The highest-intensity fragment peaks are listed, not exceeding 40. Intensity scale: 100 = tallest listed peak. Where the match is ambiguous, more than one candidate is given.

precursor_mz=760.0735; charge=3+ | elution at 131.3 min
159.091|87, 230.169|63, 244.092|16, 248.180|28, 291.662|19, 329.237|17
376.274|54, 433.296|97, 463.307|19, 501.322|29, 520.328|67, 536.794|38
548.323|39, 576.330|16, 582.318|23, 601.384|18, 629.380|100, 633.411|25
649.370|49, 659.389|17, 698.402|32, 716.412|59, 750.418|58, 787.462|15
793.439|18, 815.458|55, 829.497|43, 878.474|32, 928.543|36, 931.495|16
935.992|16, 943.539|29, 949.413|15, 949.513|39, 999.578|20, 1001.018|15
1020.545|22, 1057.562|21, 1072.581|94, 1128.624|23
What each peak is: immonium W at 159.091 | whole tag at 230.169 | internal-NE at 244.092 | y1 at 376.274 | y2 at 433.296 | b3 at 501.322 | y3 at 548.323 | a4 at 601.384 | b4 at 629.380 | y4 at 649.370 | b5-H2O at 698.402 | b5 at 716.412 | y5 at 750.418 | b6 at 829.497 | y6 at 878.474 | y7-H2O at 931.495 | b7 at 943.539 | y7 at 949.513 | y8 at 1020.545 | b8 at 1072.581
Putative peptide: (tmt)-SALQSINEWAAQTTDGK(tmt), probability 99%
PTMs: a TMT 6/10/11-plex tag on the N-terminus and a TMT 6/10/11-plex tag on K17; Elemental formula: C93[13C]8H162N24[15N]2O33; Theoretical neutral mass: 2277.2007 Da; Mass error: -0.9 ppm; Share of listed intensity explained: 66%; Cleavages seen: 14 of 16; From protein: Serpin H1 (SERPINH1, A0ABI7YBK5); Observed mass: 2277.199 Da; Stretches of unproven order: S1-L3

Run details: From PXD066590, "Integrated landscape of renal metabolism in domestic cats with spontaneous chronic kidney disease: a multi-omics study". The sample analysed here came from Felis catus. The sample: material: kidney cortex. Digestion of the proteins employed trypsin. Acquired on Orbitrap Fusion Lumos.